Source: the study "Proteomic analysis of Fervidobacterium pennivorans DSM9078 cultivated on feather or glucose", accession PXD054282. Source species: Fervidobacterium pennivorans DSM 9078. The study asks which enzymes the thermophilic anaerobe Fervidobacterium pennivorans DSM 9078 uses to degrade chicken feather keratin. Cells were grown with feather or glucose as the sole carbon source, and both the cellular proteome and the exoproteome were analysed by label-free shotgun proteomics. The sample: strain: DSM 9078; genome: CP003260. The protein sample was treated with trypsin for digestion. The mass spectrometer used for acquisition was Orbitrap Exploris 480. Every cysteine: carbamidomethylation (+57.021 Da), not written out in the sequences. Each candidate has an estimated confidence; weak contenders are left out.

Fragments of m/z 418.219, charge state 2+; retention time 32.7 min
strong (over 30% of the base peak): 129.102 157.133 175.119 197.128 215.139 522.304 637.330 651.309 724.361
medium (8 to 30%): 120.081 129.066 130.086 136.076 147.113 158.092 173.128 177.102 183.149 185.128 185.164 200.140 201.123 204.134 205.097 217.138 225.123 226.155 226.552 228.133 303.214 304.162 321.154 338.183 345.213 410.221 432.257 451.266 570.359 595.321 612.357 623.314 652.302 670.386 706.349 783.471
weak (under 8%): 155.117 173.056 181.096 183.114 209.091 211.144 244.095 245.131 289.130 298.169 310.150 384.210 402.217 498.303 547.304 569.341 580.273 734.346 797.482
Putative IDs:
1. AIAFEER [75%]
Measured neutral mass: 834.423 Da
Identified fragments:
120.08 Imm-F
157.13 a2+
158.09 y1-NH3+
175.12 y1+
185.13 b2+
304.16 y2+
580.27 y4+
651.31 y5+